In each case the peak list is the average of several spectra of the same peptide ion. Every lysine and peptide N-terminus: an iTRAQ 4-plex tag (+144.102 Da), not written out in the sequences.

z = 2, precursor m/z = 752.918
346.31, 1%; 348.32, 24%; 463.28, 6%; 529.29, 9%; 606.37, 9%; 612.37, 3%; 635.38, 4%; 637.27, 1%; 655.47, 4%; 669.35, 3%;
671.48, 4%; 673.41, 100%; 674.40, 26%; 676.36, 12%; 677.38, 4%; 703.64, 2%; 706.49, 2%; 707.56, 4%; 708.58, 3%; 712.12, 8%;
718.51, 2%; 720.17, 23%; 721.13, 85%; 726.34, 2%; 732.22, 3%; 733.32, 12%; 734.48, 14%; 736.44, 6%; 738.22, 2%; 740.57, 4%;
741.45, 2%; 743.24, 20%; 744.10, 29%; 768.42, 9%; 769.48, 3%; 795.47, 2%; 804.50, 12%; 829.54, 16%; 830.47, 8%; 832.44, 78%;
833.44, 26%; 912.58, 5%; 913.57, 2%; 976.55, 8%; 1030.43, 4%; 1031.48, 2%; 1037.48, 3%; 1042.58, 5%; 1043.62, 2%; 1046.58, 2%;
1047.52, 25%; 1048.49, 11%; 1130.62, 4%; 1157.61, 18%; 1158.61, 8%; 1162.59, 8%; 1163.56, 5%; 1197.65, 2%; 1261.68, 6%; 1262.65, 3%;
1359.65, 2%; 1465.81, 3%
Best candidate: VVDAM(+15.99)GVPIDGK
Probability correct: 99%
Elemental formula: C60[13C]6H113N15[15N]2O20S | Monoisotopic mass: 1503.8211 Da
What each peak is: 673.41 (y_5) | 832.44 (b_7) | 744.10 (p-H2O++) | 833.44 (b_7 M+1) | 674.40 (y_5 M+1) | 1047.52 (y_9) | 348.32 (y_2) | 1157.61 (b_10) | 829.54 (y_7) | 676.36 (b_5) | 733.32 (b_6) | 804.50 (a_7) | 1048.49 (y_9 M+1) | 529.29 (b_4) | 976.55 (y_8) | 1162.59 (y_10) | 1158.61 (b_10 M+1) | 830.47 (y_7 M+1) | 1261.68 (y_11) | 463.28 (y_3) | 1042.58 (b_9) | 1163.56 (y_10 M+1) | 677.38 (b_5 M+1) | 655.47 (y_5-H2O) | 1262.65 (y_11 M+1) | 1043.62 (b_9 M+1)

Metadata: The sample analysed here came from Arabidopsis thaliana. Which fragmentation method? CID. The fragment scans are low resolution (about ±0.5 m/z).